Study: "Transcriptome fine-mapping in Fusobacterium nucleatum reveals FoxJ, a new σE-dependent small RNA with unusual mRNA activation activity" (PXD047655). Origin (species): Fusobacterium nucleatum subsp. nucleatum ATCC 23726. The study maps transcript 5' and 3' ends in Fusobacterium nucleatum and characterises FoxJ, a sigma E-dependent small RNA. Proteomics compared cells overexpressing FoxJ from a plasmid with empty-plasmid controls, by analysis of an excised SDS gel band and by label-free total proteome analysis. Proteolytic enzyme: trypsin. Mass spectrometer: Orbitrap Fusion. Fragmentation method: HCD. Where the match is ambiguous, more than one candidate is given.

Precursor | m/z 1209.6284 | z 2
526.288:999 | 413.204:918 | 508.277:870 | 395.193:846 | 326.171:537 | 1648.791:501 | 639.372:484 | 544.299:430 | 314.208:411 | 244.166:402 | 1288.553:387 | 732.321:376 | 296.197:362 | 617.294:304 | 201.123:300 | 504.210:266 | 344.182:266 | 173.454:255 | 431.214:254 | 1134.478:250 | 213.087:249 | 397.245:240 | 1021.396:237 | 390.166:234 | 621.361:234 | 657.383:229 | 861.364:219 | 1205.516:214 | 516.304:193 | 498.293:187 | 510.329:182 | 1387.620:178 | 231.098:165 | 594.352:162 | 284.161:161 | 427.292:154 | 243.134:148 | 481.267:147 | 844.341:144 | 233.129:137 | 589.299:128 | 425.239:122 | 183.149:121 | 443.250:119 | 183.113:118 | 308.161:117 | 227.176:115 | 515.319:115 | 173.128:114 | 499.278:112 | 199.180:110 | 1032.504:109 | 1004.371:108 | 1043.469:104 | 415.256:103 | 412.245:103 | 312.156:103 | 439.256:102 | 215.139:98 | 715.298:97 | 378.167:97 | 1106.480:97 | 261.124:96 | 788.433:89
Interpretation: ETISLIIPYENLDEC[+57.0215]IATVPK (near certain)
Formula: C108H176N24O36S
Monoisotopic mass: 2417.2400 Da
Error: +0.9 ppm
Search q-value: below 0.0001
Source protein: Putative glycolate oxidase, subunit GlcD (glcD, D5REL4)
Precursor neutral mass: 2417.242 Da
Stretches of unproven order: E1-T2, P8-L12, D13-E14, C15-I16, A17-V19, P20-K21
Marked peaks:
m/z 213.087: b2-H2O
m/z 231.098: b2
m/z 244.166: y2
m/z 296.197: internal-ISL-H2O
m/z 314.208: internal-ISL
m/z 326.171: b3-H2O
m/z 344.182: b3
m/z 390.166: internal-PYE
m/z 413.204: b4-H2O
m/z 415.256: internal-TISL
m/z 427.292: internal-ISLI
m/z 431.214: b4
m/z 498.293: y5-NH3
m/z 504.210: internal-PYEN
m/z 515.319: y5
m/z 516.304: a5
m/z 526.288: b5-H2O
m/z 544.299: b5
m/z 617.294: internal-PYENL
m/z 639.372: b6-H2O
m/z 657.383: b6
m/z 732.321: internal-PYENLD
m/z 788.433: y7
m/z 1032.504: y9
m/z 1648.791: y14